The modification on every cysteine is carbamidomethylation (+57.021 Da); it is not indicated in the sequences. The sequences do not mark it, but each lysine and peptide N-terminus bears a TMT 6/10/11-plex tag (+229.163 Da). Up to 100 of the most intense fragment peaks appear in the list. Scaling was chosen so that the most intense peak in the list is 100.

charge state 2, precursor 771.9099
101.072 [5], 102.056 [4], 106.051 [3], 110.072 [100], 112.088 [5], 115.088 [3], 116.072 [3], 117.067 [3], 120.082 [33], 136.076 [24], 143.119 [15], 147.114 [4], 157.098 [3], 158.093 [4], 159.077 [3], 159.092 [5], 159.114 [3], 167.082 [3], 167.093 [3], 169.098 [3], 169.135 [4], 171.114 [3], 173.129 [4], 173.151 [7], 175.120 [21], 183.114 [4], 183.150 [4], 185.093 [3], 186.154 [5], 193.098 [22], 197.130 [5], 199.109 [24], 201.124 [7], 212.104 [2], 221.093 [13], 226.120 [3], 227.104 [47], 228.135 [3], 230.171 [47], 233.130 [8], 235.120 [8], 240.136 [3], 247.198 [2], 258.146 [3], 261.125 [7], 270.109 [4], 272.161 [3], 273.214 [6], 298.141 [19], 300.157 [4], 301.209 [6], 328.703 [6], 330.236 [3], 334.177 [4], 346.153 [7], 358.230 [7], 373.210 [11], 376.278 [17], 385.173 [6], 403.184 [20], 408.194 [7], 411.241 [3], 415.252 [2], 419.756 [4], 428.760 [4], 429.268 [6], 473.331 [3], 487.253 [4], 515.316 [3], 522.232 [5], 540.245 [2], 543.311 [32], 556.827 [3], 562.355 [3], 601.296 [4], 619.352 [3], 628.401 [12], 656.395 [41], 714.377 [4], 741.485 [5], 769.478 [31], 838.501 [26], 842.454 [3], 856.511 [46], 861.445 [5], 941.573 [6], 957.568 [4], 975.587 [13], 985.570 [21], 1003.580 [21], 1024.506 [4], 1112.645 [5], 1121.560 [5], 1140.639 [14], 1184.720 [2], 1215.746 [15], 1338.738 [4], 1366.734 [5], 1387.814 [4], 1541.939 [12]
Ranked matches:
1) AGANIISFHPEAS (more likely than not, 70%)
2) AGANLISFHPEAS (less likely, 30%)
What each peak is for the leading candidate:
mz,ion
106.051,y1
403.184,y4
540.245,y5
301.209,b1
358.230,b2
429.268,b3
543.311,b4
656.395,b5
769.478,b6
856.511,b7
1003.580,b8
1140.639,b9
619.352,b10 2+
1366.734,b11
159.077,y2-H2O
385.173,y4-H2O
522.232,y5-H2O
838.501,b7-H2O
985.570,b8-H2O
273.214,a1
330.236,a2
515.316,a4
628.401,a5
741.485,a6
975.587,a8
1112.645,a9
1338.738,a11
173.129,int(IS-CO)
183.114,int(IS-H2O)
199.109,int(PE-CO)
201.124,int(IS)
227.104,int(PE)
228.135,int(NI)
235.120,int(HP)
298.141,int(PEA)
102.056,immonium E
110.072,immonium H
120.082,immonium F
230.171,intact tag

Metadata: The material is from Cupriavidus necator H16. The sample: strain: H16; material: cells. Protease: trypsin. Acquired on Q Exactive. Charge deconvolution was applied to those fragments whose charge was readable.